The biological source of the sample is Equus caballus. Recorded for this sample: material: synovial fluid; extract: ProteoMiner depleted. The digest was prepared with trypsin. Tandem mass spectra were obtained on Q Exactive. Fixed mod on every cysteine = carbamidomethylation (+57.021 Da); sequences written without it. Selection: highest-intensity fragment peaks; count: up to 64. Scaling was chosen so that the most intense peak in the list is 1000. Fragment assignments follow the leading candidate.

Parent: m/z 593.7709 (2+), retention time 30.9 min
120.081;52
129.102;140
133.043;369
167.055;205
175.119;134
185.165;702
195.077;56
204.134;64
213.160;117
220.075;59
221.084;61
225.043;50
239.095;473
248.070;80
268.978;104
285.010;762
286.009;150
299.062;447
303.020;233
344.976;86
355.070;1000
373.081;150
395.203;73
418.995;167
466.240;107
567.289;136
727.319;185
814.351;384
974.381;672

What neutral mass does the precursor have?
The value is 1185.527 Da, the product of (m/z − 1.00728) and 2.

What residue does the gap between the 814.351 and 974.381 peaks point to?
The two peaks differ by 160.030; this matches cysteine (C) with carbamidomethylation, residue mass 160.031.

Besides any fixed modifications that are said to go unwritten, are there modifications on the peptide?
Negative.

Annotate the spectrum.
185.165 a2, 974.381 y8, 814.351 y7, 133.043 imm(C(cam)), 727.319 y6, 567.289 y5, 175.119 y1, 213.160 b2, 466.240 y4, 395.203 y3

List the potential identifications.
1. VICSCTAGYR (firm)

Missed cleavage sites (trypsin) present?
Count: 0.

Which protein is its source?
Coagulation factor IX (F9, F6RFT9), residues 153 to 162.